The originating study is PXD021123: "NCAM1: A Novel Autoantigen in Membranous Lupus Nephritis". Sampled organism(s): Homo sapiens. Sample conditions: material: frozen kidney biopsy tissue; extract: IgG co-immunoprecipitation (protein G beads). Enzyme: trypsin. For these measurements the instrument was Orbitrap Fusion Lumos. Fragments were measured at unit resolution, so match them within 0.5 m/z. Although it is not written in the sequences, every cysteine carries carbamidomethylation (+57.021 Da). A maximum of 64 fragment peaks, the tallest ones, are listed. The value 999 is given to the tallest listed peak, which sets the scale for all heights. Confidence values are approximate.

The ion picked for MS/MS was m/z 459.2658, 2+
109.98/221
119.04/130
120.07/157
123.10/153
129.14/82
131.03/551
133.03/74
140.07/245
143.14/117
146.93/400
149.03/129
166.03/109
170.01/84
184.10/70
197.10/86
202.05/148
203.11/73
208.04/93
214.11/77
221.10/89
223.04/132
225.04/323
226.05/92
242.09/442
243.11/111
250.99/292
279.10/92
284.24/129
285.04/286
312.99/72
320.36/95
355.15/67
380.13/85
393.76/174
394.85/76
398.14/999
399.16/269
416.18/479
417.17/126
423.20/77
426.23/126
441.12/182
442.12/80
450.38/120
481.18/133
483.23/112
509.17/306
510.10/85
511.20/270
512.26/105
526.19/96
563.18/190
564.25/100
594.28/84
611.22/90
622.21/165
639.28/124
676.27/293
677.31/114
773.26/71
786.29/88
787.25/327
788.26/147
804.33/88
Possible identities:
  LQLFHLF | 0.99
Elemental formula: C47H68N10O9
Theoretical neutral mass: 916.5171 Da
Intensity explained: 41%
Bond coverage: 6 of 6
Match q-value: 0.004
Specificity: one end was not made by the enzyme
Order not fixed by the main ion series: none
Fragment ions: imm. H 109.98, imm. F 120.07, y1 166.03, a2 214.11, b2-NH3 225.04, b2 242.09, y2 279.10, b3 355.15, y3-H2O 398.14, y3-H2O 13C 399.16, y3 416.18, y3 13C 417.17, precursor-H2O(2+) 450.38, y4 563.18, b5-NH3 622.21, b5 639.28, y5 676.27, y5 13C 677.31, y6 804.33